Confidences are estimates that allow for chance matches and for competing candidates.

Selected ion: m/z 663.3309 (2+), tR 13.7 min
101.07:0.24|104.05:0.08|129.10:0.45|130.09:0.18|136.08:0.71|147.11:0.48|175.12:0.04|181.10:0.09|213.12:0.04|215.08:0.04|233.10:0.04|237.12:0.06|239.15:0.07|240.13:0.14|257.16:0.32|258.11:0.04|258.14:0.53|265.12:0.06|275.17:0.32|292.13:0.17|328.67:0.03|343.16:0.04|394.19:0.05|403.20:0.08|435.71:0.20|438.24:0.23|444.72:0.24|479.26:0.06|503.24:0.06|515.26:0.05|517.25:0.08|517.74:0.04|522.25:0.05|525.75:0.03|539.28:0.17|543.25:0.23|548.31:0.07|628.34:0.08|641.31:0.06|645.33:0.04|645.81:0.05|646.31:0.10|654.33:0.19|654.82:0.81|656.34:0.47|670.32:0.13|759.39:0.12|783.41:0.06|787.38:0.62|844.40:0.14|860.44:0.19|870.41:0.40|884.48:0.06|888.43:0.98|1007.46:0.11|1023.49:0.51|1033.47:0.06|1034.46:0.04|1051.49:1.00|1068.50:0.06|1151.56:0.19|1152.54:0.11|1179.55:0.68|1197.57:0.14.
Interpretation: REQEIMTYQK, secure, 99%
Mods: none
Molecular formula: C56H92N16O19S
Calculated monoisotopic mass: 1324.6445 Da
Explained intensity: 87%
Protein: Outer membrane chaperone Skp (OmpH) (Celly_1948, F0RD69)
Position in protein: 89-98
Species: Cellulophaga lytica
Residues the ladder does not order: R1-E4
Peak labels: 147.11: y1; 275.17: y2; 438.24: y3; 539.28: y4; 670.32: y5; 783.41: y6; 543.25: b4; 656.34: b5; 328.67: b5(2+); 787.38: b6; 394.19: b6(2+); 888.43: b7; 444.72: b7(2+); 1051.49: b8; 1179.55: b9; 129.10: y1-H2O; 130.09: y1-NH3; 257.16: y2-H2O; 258.14: y2-NH3; 522.25: y4-NH3; 870.41: b7-H2O; 435.71: b7-H2O(2+); 1033.47: b8-H2O; 1034.46: b8-NH3; 517.25: b8-H2O(2+); 515.26: a4; 759.39: a6; 860.44: a7; 1023.49: a8; 1151.56: a9; 654.33: prec-H2O(2+); 654.82: prec-NH3(2+); 215.08: int MT-H2O; 233.10: int MT; 237.12: int TY-CO; 265.12: int TY; 292.13: int YQ; 101.07: imm(Q); 104.05: imm(M); 136.08: imm(Y)

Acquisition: Organisms in this study: Cellulophaga lytica and Pseudosulfitobacter pseudonitzschiae. Recorded for this sample: material: cells from agar colonies; medium: RMAR agar (1.2% agar). Proteins were proteolysed with trypsin. Precursors were fragmented using HCD; instrument: Orbitrap Exploris 480.